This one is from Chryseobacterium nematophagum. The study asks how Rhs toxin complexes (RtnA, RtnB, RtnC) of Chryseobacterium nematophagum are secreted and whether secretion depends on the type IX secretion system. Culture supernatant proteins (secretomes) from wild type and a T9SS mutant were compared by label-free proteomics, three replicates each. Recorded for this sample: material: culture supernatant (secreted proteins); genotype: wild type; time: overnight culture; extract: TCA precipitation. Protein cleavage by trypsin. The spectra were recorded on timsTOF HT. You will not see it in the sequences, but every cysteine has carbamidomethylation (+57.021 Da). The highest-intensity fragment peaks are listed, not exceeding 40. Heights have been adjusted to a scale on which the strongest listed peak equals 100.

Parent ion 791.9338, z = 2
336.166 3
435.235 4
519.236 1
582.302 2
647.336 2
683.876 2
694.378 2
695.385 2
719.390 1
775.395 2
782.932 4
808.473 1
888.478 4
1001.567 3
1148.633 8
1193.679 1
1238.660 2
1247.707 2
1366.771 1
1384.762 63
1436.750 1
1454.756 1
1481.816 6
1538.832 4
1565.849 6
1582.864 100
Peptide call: TPHVFIIQKENEK [99%]
Modified residues: none
Protein: Thioredoxin family protein (D1632_02510, A0A3M7LGZ9)
Taxon: Chryseobacterium nematophagum
Fragment assignments: 336.166: b3; 435.235: b4; 519.236: y4; 582.302: b5; 647.336: y5; 683.876: y11-H2O^2+; 695.385: b6; 775.395: y6; 782.932: p-H2O^2+; 808.473: b7; 888.478: y7; 1001.567: y8; 1148.633: y9; 1193.679: b10; 1247.707: y10; 1366.771: y11-H2O; 1384.762: y11; 1436.750: b12; 1481.816: y12; 1582.864: p